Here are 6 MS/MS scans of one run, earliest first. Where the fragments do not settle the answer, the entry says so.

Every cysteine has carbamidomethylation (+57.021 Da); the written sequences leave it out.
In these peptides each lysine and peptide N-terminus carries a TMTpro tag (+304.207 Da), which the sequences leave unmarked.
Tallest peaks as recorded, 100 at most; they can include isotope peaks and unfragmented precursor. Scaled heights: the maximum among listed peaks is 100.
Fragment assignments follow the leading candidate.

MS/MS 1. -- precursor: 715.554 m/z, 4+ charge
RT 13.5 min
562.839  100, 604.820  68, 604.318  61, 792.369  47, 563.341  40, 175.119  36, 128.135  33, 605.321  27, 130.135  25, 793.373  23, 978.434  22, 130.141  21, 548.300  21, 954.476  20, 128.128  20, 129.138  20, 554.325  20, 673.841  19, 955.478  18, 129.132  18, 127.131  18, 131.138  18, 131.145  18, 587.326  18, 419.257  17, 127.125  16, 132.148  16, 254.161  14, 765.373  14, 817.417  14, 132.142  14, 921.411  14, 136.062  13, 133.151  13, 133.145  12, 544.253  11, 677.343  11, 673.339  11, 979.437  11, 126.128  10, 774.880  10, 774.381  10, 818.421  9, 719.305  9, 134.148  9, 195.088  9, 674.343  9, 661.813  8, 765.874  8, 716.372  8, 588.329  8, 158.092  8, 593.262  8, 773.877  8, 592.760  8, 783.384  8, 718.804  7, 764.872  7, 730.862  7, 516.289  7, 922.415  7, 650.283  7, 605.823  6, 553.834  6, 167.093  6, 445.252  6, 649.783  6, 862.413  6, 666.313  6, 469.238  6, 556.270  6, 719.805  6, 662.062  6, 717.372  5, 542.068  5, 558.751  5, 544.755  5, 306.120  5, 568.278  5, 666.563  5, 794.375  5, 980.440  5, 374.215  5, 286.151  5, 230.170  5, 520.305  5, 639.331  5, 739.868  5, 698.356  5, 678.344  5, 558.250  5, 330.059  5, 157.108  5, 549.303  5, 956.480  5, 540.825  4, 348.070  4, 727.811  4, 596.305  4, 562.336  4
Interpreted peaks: 175.119 y1; 374.215 y3; 445.252 y4; 516.289 y5; 587.326 y6; 817.417 y8; 954.476 y9; 604.318 y11^2; 419.257 b1; 548.300 b2; 677.343 b3; 792.369 b4; 921.411 b5; 978.434 b6; 558.250 b7^2; 157.108 y1-18; 158.092 y1-17; 286.151 y2-17; 698.356 y7-18; 592.760 b8-98^2; 649.783 b9-98^2; 520.305 a2; 126.128 tag reporter; 127.125 tag reporter; 127.131 tag reporter; 128.128 tag reporter; 128.135 tag reporter; 129.132 tag reporter; 129.138 tag reporter; 130.135 tag reporter; 130.141 tag reporter; 131.138 tag reporter; 131.145 tag reporter; 132.142 tag reporter; 132.148 tag reporter; 133.145 tag reporter; 133.151 tag reporter; 134.148 tag reporter; 549.303 b2+i; 558.751 b7^2+i; 588.329 y6+i; 593.262 b8-98^2+i; 604.820 y11^2+i; 605.321 y11^2+2i; 605.823 y11^2+3i; 650.283 b9-98^2+i; 678.344 b3+i; 793.373 b4+i; 794.375 b4+2i; 818.421 y8+i; 922.415 b5+i; 955.478 y9+i; 956.480 y9+2i; 979.437 b6+i; 980.440 b6+2i
Peptide matches:
- NEEDEGHS[Phospho]NSS[Phospho]PRHTEAAAAQR picked at isotope +2 (fairly high)
- NEEDEGHSNS[Phospho]S[Phospho]PRHTEAAAAQR picked at isotope +2 (very low)
These differ only in where the modification sits.

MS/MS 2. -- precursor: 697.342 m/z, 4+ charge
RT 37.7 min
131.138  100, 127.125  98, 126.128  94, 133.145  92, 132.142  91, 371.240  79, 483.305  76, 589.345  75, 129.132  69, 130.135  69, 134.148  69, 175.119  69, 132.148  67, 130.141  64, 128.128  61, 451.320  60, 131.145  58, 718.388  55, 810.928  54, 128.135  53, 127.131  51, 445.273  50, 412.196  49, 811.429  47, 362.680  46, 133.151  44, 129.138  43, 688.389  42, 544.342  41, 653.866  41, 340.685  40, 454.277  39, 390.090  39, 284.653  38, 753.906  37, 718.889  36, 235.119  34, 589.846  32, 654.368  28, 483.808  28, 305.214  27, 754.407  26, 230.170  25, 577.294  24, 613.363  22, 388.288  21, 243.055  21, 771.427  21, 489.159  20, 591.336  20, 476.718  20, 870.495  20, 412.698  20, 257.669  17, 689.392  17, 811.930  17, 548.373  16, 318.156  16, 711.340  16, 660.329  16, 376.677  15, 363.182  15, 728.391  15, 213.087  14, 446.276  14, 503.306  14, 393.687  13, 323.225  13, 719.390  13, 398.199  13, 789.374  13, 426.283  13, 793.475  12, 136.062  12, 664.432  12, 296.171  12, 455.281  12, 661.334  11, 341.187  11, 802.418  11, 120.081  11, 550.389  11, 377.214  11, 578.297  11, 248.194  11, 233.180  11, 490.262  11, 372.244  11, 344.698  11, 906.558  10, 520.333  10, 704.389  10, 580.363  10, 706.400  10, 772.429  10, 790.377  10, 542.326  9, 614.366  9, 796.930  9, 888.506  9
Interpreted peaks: 175.119 y1; 371.240 y3; 393.687 y6^2; 426.283 b2^2; 483.305 b3^2; 589.345 b5^2; 653.866 b6^2; 718.388 b7^2; 753.906 b8^2; 810.928 b9^2; 454.277 y4-98; 591.336 y5-98; 296.171 y5-98^2; 688.389 y6-98; 344.698 y6-98^2; 802.418 b9-17^2; 305.214 cleaved tag; 126.128 tag reporter; 127.125 tag reporter; 127.131 tag reporter; 128.128 tag reporter; 128.135 tag reporter; 129.132 tag reporter; 129.138 tag reporter; 130.135 tag reporter; 130.141 tag reporter; 131.138 tag reporter; 131.145 tag reporter; 132.142 tag reporter; 132.148 tag reporter; 133.145 tag reporter; 133.151 tag reporter; 134.148 tag reporter; 372.244 y3+i; 455.281 y4-98+i; 483.808 b3^2+i; 589.846 b5^2+i; 654.368 b6^2+i; 689.392 y6-98+i; 718.889 b7^2+i; 719.390 b7^2+2i; 754.407 b8^2+i; 811.429 b9^2+i; 811.930 b9^2+2i
Peptide matches:
- KNNPDEEANVVT[Phospho]PHT[Phospho]PVR picked at isotope +1 (fairly high)

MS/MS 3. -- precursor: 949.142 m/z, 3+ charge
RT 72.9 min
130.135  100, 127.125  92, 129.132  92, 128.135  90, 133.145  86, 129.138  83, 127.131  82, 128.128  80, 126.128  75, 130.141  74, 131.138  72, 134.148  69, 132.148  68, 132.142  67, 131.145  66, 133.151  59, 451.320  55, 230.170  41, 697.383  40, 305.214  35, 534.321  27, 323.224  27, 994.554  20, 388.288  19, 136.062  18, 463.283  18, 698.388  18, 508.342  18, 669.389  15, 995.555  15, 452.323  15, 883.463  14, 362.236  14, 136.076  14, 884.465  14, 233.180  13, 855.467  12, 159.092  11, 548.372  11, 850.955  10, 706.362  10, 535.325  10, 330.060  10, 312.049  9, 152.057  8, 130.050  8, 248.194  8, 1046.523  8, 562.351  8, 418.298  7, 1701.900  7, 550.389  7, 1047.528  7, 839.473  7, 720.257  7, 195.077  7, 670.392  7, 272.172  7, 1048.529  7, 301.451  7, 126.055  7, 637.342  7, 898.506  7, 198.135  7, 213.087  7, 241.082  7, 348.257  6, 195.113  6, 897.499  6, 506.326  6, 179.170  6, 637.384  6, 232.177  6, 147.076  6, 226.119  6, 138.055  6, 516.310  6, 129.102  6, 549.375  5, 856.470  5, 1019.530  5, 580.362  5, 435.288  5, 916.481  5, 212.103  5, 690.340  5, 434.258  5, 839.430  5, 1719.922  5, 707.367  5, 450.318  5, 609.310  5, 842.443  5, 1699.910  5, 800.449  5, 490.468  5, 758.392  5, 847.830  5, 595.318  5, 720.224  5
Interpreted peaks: 451.320 y1; 508.342 y2; 637.384 y3; 800.449 y4; 897.499 y5; 994.554 y6; 362.236 b1; 463.283 b2; 534.321 b3; 697.383 b4; 883.463 b5; 1046.523 b6; 1699.910 y14-98; 516.310 b3-18; 435.288 a2; 506.326 a3; 669.389 a4; 855.467 a5; 136.076 Y immonium; 159.092 W immonium; 305.214 cleaved tag; 126.128 tag reporter; 127.125 tag reporter; 127.131 tag reporter; 128.128 tag reporter; 128.135 tag reporter; 129.132 tag reporter; 129.138 tag reporter; 130.135 tag reporter; 130.141 tag reporter; 131.138 tag reporter; 131.145 tag reporter; 132.142 tag reporter; 132.148 tag reporter; 133.145 tag reporter; 133.151 tag reporter; 134.148 tag reporter; 452.323 y1+i; 535.325 b3+i; 670.392 a4+i; 698.388 b4+i; 856.470 a5+i; 884.465 b5+i; 898.506 y5+i; 995.555 y6+i; 1047.528 b6+i; 1048.529 b6+2i
Peptide matches:
- GTAYWYPPGSAARS[Phospho]PPYEGK picked at isotope +2 (medium)
- GTAYWYPPGS[Phospho]AARSPPYEGK picked at isotope +2 (very low)
These differ only in where the modification sits.

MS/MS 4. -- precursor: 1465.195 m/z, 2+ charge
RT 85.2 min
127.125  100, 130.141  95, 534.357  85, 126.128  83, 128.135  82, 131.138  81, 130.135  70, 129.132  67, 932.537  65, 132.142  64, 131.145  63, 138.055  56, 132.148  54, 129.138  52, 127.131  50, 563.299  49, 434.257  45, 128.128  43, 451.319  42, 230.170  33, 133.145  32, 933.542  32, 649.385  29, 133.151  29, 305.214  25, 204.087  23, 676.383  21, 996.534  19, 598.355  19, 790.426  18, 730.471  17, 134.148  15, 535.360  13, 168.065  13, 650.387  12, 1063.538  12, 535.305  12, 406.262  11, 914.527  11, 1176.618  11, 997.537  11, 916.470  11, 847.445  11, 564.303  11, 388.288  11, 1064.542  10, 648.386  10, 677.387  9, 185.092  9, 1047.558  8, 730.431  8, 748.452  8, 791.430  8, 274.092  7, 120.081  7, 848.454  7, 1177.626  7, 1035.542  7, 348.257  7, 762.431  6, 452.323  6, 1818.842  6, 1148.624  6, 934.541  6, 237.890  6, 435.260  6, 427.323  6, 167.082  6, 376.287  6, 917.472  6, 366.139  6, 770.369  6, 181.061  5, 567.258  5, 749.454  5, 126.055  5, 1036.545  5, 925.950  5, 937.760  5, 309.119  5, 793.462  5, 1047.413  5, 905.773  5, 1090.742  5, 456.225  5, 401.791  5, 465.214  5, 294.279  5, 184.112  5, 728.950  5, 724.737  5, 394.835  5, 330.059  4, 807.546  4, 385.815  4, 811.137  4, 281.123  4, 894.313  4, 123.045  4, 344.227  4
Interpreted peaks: 451.319 y1; 598.355 y2; 996.534 y6; 434.257 b1; 563.299 b2; 676.383 b3; 790.426 b4; 847.445 b5; 534.357 y2-64; 649.385 y3-64; 748.452 y4-64; 932.537 y6-64; 1047.558 y7-64; 916.470 b6-98; 1063.538 b7-98; 1176.618 b8-98; 406.262 a1; 535.305 a2; 648.386 a3; 762.431 a4; 120.081 F immonium; 305.214 cleaved tag; 126.128 tag reporter; 127.125 tag reporter; 127.131 tag reporter; 128.128 tag reporter; 128.135 tag reporter; 129.132 tag reporter; 129.138 tag reporter; 130.135 tag reporter; 130.141 tag reporter; 131.138 tag reporter; 131.145 tag reporter; 132.142 tag reporter; 132.148 tag reporter; 133.145 tag reporter; 133.151 tag reporter; 134.148 tag reporter; 435.260 b1+i; 452.323 y1+i; 535.360 y2-64+i; 564.303 b2+i; 650.387 y3-64+i; 677.387 b3+i; 749.454 y4-64+i; 791.430 b4+i; 848.454 b5+i; 917.472 b6-98+i; 933.542 y6-64+i; 934.541 y6-64+2i; 997.537 y6+i; 1064.542 b7-98+i; 1177.626 b8-98+i
Peptide matches:
- EELNGS[Phospho]FLNQTEADPSVDM[Oxidation]K picked at isotope +1 (fairly high)
- EELNGSFLNQT[Phospho]EADPSVDM[Oxidation]K picked at isotope +1 (very low)
These differ only in where the modification sits.

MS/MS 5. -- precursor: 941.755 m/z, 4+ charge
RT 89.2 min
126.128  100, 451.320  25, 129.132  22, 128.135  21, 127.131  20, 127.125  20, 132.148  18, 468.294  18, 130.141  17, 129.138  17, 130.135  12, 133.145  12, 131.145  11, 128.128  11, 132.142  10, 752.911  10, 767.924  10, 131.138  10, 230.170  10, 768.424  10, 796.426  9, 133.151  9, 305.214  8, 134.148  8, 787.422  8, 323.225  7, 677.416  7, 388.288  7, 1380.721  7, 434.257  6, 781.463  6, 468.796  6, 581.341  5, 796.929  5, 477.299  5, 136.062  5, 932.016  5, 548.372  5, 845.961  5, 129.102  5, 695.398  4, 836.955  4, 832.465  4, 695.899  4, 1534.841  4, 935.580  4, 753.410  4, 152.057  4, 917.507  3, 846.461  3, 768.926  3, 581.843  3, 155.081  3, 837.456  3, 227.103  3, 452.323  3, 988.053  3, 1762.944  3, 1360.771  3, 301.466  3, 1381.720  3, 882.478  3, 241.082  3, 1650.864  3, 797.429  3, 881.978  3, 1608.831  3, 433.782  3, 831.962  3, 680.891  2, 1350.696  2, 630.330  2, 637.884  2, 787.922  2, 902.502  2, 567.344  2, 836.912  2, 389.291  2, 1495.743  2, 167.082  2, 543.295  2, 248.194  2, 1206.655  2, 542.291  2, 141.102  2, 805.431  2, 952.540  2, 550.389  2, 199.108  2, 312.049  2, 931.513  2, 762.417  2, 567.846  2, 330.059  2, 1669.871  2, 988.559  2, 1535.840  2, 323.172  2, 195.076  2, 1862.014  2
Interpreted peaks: 451.320 y1; 677.416 y3; 1360.771 y9; 680.891 y9^2; 1534.841 y11; 767.924 y11^2; 1762.944 y13; 881.978 y13^2; 1862.014 y14; 931.513 y14^2; 988.053 y15^2; 434.257 b1; 433.782 b2^2; 630.330 b5^2; 935.580 b3-98; 468.294 b3-98^2; 581.341 b5-98^2; 637.884 b6-98^2; 695.398 b7-98^2; 752.911 b8-98^2; 796.426 b9-98^2; 845.961 b10-98^2; 902.502 b11-98^2; 199.108 internal PT; 227.103 internal PE; 305.214 cleaved tag; 126.128 tag reporter; 127.125 tag reporter; 127.131 tag reporter; 128.128 tag reporter; 128.135 tag reporter; 129.132 tag reporter; 129.138 tag reporter; 130.135 tag reporter; 130.141 tag reporter; 131.138 tag reporter; 131.145 tag reporter; 132.142 tag reporter; 132.148 tag reporter; 133.145 tag reporter; 133.151 tag reporter; 134.148 tag reporter; 452.323 y1+i; 468.796 b3-98^2+i; 581.843 b5-98^2+i; 695.899 b7-98^2+i; 753.410 b8-98^2+i; 768.424 y11^2+i; 768.926 y11^2+2i; 796.929 b9-98^2+i; 797.429 b9-98^2+2i; 846.461 b10-98^2+i; 882.478 y13^2+i; 932.016 y14^2+i; 988.559 y15^2+i; 1535.840 y11+i
Peptide matches:
- EKS[Phospho]PEIDDSVIVIDSSPTSIREPEK picked at isotope +1 (high)

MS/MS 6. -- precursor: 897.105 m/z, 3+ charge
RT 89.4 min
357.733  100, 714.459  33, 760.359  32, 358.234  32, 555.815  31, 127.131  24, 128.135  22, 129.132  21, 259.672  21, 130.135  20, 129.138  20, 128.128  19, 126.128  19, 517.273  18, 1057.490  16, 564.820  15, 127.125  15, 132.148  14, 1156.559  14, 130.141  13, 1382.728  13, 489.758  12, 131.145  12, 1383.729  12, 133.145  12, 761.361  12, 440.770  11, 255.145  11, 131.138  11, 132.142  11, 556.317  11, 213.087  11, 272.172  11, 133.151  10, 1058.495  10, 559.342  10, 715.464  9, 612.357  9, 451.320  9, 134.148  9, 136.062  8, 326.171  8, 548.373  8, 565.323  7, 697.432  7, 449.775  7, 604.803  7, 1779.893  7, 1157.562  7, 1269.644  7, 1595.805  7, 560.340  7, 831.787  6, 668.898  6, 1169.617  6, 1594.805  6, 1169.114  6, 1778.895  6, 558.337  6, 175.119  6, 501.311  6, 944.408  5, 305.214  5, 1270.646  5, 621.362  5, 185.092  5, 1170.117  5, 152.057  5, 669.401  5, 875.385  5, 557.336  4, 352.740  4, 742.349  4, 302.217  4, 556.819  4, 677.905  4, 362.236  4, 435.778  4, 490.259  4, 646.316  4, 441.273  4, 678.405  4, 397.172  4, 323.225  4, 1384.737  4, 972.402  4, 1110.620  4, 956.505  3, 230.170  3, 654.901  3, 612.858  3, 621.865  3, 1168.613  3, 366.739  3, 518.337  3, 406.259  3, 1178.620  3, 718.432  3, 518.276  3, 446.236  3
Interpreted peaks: 175.119 y1; 272.172 y2; 446.236 y4; 517.273 y5; 646.316 y6; 760.359 y7; 875.385 y8; 362.236 b1; 518.337 b2; 259.672 b2^2; 604.803 b8^2; 255.145 y2-17; 742.349 y7-18; 944.408 y9-98; 1057.490 y10-98; 1156.559 y11-98; 1269.644 y12-98; 1382.728 y13-98; 1594.805 y15-98; 1778.895 y17-98; 501.311 b2-17; 714.459 b4-98; 357.733 b4-98^2; 406.259 b5-98^2; 449.775 b6-98^2; 489.758 b6-18^2; 1110.620 b8-98; 555.815 b8-98^2; 612.357 b9-98^2; 668.898 b10-98^2; 718.432 b11-98^2; 185.092 internal PS; 213.087 internal PD; 326.171 internal PDI; 397.172 internal PSPD; 441.273 internal DIIV; 305.214 cleaved tag; 126.128 tag reporter; 127.125 tag reporter; 127.131 tag reporter; 128.128 tag reporter; 128.135 tag reporter; 129.132 tag reporter; 129.138 tag reporter; 130.135 tag reporter; 130.141 tag reporter; 131.138 tag reporter; 131.145 tag reporter; 132.142 tag reporter; 132.148 tag reporter; 133.145 tag reporter; 133.151 tag reporter; 134.148 tag reporter; 358.234 b4-98^2+i; 490.259 b6-18^2+i; 518.276 y5+i; 556.317 b8-98^2+i; 556.819 b8-98^2+2i; 612.858 b9-98^2+i; 669.401 b10-98^2+i; 715.464 b4-98+i; 761.361 y7+i; 1058.495 y10-98+i; 1157.562 y11-98+i; 1270.646 y12-98+i; 1383.729 y13-98+i; 1384.737 y13-98+2i; 1595.805 y15-98+i; 1779.893 y17-98+i
Peptide matches:
- GRLT[Phospho]PSPDIIVLS[Phospho]DNEASSPR picked at isotope +1 (high)

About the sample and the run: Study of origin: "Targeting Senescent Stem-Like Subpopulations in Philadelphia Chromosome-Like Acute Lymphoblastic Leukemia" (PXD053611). Biological source: Mus musculus. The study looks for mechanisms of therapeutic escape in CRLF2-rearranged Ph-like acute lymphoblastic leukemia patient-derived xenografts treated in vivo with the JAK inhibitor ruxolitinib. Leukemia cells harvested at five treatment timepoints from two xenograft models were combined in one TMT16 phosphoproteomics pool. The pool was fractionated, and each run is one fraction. Cells were lysed, digested, desalted and labelled with TMT16, then pooled. The pool was separated by high-pH HPLC into 40 fractions concatenated to 20. Phosphopeptides were enriched with TiO2 and analysed on a Q Exactive HF. Digestion protease: trypsin. Spectra from Q Exactive HF, fragmentation method HCD.